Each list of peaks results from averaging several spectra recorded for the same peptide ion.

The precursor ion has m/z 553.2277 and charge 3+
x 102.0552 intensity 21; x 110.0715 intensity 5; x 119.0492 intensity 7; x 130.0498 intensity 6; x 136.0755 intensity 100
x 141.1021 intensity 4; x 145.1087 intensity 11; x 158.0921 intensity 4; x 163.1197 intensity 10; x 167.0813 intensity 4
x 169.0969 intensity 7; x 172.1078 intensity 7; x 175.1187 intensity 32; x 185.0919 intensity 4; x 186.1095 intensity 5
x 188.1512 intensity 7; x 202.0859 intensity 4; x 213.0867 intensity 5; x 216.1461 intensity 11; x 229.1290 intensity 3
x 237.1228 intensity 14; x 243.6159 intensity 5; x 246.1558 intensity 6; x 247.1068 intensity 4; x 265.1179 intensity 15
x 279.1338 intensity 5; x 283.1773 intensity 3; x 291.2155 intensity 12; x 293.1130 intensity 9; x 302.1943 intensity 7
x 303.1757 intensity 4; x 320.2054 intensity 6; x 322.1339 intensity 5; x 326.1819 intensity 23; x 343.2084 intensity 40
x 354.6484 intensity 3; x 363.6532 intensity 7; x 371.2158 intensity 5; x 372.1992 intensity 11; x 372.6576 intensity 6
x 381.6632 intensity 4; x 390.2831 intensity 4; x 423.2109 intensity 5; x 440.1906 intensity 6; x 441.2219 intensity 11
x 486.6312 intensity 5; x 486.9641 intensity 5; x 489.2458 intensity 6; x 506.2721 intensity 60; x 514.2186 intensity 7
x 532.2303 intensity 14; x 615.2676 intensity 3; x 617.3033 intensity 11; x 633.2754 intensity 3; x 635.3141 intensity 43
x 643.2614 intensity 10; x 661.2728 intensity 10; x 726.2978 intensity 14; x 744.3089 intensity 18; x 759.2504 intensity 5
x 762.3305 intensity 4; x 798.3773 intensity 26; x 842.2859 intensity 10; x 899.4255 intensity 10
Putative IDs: {"[iTRAQ4plex]-ASS[Phospho]C[Carbamidomethyl]ETYEYPAR": 0.90, "[iTRAQ4plex]-AS[Phospho]SC[Carbamidomethyl]ETYEYPAR": 0.10}
Modifications: an iTRAQ 4-plex tag on the N-terminus, phosphorylation on S3 and carbamidomethylation on C4; Chemical formula: C64[13C]3H101N17[15N]O27PS; Calculated mass: 1656.6613 Da; Intensity explained: 71%; Protein match: GRB2-associated-binding protein 2 (Gab2, Q9Z1S8); Protein positions: 400-411; Residues the ladder does not order: S3-E5
Peak assignments under the best match:
x 102.0552 intensity 21 id imm. E; x 110.0715 intensity 5 id none; x 119.0492 intensity 7 id none; x 130.0498 intensity 6 id none; x 136.0755 intensity 100 id imm. Y
x 141.1021 intensity 4 id int. PA-CO; x 145.1087 intensity 11 id cleaved tag; x 158.0921 intensity 4 id y1-NH3; x 163.1197 intensity 10 id none; x 167.0813 intensity 4 id none
x 169.0969 intensity 7 id int. PA; x 172.1078 intensity 7 id y3++; x 175.1187 intensity 32 id y1; x 185.0919 intensity 4 id none; x 186.1095 intensity 5 id none
x 188.1512 intensity 7 id a1; x 202.0859 intensity 4 id none; x 213.0867 intensity 5 id none; x 216.1461 intensity 11 id b1; x 229.1290 intensity 3 id y2-NH3
x 237.1228 intensity 14 id int. TY-CO; x 243.6159 intensity 5 id none; x 246.1558 intensity 6 id y2; x 247.1068 intensity 4 id int. TY-H2O; x 265.1179 intensity 15 id int. TY
x 279.1338 intensity 5 id none; x 283.1773 intensity 3 id none; x 291.2155 intensity 12 id none; x 293.1130 intensity 9 id int. YE; x 302.1943 intensity 7 id none
x 303.1757 intensity 4 id b2; x 320.2054 intensity 6 id none; x 322.1339 intensity 5 id none; x 326.1819 intensity 23 id y3-NH3; x 343.2084 intensity 40 id y3
x 354.6484 intensity 3 id none; x 363.6532 intensity 7 id none; x 371.2158 intensity 5 id none; x 372.1992 intensity 11 id b3-H3PO4; x 372.6576 intensity 6 id none
x 381.6632 intensity 4 id none; x 390.2831 intensity 4 id none; x 423.2109 intensity 5 id none; x 440.1906 intensity 6 id none; x 441.2219 intensity 11 id none
x 486.6312 intensity 5 id none; x 486.9641 intensity 5 id none; x 489.2458 intensity 6 id y4-NH3; x 506.2721 intensity 60 id y4; x 514.2186 intensity 7 id none
x 532.2303 intensity 14 id b4-H3PO4; x 615.2676 intensity 3 id none; x 617.3033 intensity 11 id y5-H2O; x 633.2754 intensity 3 id none; x 635.3141 intensity 43 id y5
x 643.2614 intensity 10 id none; x 661.2728 intensity 10 id b5-H3PO4; x 726.2978 intensity 14 id none; x 744.3089 intensity 18 id none; x 759.2504 intensity 5 id b5
x 762.3305 intensity 4 id none; x 798.3773 intensity 26 id y6; x 842.2859 intensity 10 id b6-H2O; x 899.4255 intensity 10 id y7

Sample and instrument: Biological source: Mus musculus. Fragmentation: HCD.